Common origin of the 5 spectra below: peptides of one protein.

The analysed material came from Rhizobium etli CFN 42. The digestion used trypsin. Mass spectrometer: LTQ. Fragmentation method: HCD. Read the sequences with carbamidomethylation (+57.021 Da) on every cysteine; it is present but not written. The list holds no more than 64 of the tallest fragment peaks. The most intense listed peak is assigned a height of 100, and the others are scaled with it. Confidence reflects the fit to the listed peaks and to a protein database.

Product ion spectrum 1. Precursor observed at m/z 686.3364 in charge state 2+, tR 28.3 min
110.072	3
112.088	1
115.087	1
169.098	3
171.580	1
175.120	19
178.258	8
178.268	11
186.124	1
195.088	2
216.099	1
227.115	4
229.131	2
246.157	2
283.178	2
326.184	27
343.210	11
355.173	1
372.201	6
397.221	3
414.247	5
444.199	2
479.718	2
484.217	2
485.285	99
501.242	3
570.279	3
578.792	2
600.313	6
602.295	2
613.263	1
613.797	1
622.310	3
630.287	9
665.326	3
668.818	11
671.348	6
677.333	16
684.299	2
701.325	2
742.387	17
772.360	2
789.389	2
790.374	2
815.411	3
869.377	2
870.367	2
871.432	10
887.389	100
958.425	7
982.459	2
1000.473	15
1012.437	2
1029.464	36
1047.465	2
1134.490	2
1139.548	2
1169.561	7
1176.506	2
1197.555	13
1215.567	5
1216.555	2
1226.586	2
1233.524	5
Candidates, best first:
1. GASREEAADAAPAR (0.99)
Peak annotations: immonium R-17 at 112.09; int AP at 169.10; y1 at 175.12; b3 at 216.10; y2-17 at 229.13; y2 at 246.16; y3-17 at 326.18; y3 at 343.21; b4-17 at 355.17; b4 at 372.20; y4-17 at 397.22; y4 at 414.25; b9^2 at 444.20; b10^2 at 479.72; b5-17 at 484.22; y5 at 485.29; b5 at 501.24; y11-17^2 at 570.28; y11^2 at 578.79; y6 at 600.31; a6 at 602.30; b6-17 at 613.26; y12-17^2 at 613.80; y12^2 at 622.31; b6 at 630.29; y7 at 671.35; p-18^2 at 677.33; b7-17 at 684.30; b7 at 701.33; y8 at 742.39; b8 at 772.36; b9-18 at 869.38; b9-17 at 870.37; y9 at 871.43; b9 at 887.39; b10 at 958.43; y10-18 at 982.46; y10 at 1000.47; b11-17 at 1012.44; b11 at 1029.46; y11-17 at 1139.55; a13 at 1169.56; b13 at 1197.56; y12-17 at 1226.59

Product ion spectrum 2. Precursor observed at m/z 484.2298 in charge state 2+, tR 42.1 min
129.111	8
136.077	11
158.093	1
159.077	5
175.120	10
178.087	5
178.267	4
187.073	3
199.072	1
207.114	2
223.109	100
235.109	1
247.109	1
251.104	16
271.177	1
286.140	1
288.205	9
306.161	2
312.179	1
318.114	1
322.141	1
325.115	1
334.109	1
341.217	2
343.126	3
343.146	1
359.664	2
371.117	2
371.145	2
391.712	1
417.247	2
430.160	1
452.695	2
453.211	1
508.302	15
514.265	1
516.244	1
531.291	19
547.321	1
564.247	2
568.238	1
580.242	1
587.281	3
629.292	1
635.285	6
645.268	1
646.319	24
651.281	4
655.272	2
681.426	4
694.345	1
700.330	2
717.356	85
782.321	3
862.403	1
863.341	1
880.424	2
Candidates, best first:
1. SYADNELR (0.99)
Peak annotations: immonium Y at 136.08; y1-17 at 158.09; int AD-28 at 159.08; y1 at 175.12; int AD at 187.07; int YA-28 at 207.11; a2 at 223.11; int YA at 235.11; b2 at 251.10; y2-17 at 271.18; y2 at 288.21; b3 at 322.14; y3 at 417.25; int ADNE at 430.16; y4-17 at 514.27; y4 at 531.29; y5-17 at 629.29; y5 at 646.32; y6-17 at 700.33; y6 at 717.36; y7-18 at 862.40; y7 at 880.42

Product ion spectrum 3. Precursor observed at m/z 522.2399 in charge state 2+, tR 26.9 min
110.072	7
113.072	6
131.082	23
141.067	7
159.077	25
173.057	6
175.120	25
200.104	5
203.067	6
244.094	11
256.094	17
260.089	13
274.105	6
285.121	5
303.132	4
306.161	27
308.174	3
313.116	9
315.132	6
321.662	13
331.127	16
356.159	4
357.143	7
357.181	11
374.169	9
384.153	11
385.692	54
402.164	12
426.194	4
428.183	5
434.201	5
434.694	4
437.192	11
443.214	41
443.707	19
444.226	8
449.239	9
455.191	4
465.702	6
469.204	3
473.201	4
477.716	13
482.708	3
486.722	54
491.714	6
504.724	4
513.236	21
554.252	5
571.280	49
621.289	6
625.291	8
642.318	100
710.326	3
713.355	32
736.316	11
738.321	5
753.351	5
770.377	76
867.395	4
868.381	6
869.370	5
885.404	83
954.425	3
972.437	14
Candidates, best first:
1. ASDGAAQHMR (0.99)
Peak annotations: immonium H at 110.07; a2 at 131.08; b2-18 at 141.07; b2 at 159.08; int DG at 173.06; y1 at 175.12; int AQ at 200.10; int SD at 203.07; int DGA at 244.09; b3-18 at 256.09; int SDG at 260.09; b3 at 274.11; a4 at 303.13; y2 at 306.16; b4-18 at 313.12; int DGAA at 315.13; y5^2 at 321.66; b4 at 331.13; y6^2 at 357.18; a5 at 374.17; b5-18 at 384.15; y7^2 at 385.69; b5 at 402.16; y3-17 at 426.19; y8-18^2 at 434.20; y8-17^2 at 434.69; b6-18 at 455.19; b6 at 473.20; y9-18^2 at 477.72; y9^2 at 486.72; p-18^2 at 513.24; y4-17 at 554.25; y4 at 571.28; y5-17 at 625.29; y5 at 642.32; a8 at 710.33; y6 at 713.36; b8 at 738.32; y7-17 at 753.35; y7 at 770.38; y8-18 at 867.40; y8-17 at 868.38; b9 at 869.37; y8 at 885.40; y9-18 at 954.43; y9 at 972.44

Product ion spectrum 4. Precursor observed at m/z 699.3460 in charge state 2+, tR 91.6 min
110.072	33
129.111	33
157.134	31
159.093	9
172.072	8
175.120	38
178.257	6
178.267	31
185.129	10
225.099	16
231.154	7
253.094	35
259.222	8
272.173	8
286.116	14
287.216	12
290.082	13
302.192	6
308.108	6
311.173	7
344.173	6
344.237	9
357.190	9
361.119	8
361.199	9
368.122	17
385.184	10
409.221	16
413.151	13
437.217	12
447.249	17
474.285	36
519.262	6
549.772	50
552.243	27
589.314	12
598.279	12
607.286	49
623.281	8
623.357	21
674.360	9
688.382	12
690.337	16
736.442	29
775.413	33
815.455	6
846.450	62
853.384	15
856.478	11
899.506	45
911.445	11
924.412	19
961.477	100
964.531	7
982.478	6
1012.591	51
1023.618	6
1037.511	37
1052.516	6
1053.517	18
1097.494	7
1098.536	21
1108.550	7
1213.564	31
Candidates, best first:
1. AIDHDASVDLWR (0.99)
Peak annotations: immonium H at 110.07; a2 at 157.13; immonium W at 159.09; y1 at 175.12; b2 at 185.13; int DH-28 at 225.10; int DH at 253.09; y2-17 at 344.17; y2 at 361.20; int DHD at 368.12; a4 at 409.22; b4 at 437.22; y3 at 474.29; y9^2 at 549.77; b5 at 552.24; y4 at 589.31; y10-18^2 at 598.28; y10^2 at 607.29; b6 at 623.28; y5 at 688.38; p-18^2 at 690.34; y6 at 775.41; y7 at 846.45; b9 at 924.41; y8 at 961.48; y9 at 1098.54; y10 at 1213.56

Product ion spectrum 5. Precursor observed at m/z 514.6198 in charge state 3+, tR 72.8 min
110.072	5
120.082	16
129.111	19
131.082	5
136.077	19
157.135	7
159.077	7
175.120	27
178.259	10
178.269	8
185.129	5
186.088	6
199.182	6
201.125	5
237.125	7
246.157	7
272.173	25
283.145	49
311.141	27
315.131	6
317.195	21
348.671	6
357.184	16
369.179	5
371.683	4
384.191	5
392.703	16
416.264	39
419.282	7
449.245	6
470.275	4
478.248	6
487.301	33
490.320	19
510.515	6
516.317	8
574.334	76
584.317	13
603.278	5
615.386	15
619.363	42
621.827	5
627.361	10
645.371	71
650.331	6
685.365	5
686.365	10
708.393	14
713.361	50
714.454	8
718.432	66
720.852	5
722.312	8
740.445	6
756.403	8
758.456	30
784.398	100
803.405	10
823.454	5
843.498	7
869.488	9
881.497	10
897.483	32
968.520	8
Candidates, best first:
1. LRAENEALASAVAAR (0.99)
Peak annotations: int AS-28 at 131.08; int AL-28 at 157.14; int AS at 159.08; y1 at 175.12; int AL at 185.13; y2 at 246.16; int AEN at 315.13; y3 at 317.20; b6-17^2 at 348.67; b6^2 at 357.18; b7-17^2 at 384.19; b7^2 at 392.70; y4 at 416.26; b8^2 at 449.25; b4 at 470.28; y5 at 487.30; y6 at 574.33; b5 at 584.32; y7-18 at 627.36; y7 at 645.37; a6 at 685.37; b6 at 713.36; y8-18 at 740.45; a7 at 756.40; y8 at 758.46; b7 at 784.40; a8 at 869.49; b8 at 897.48; b9 at 968.52

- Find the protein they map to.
  Hypothetical conserved protein (RHE_CH02340, Q2K7R6).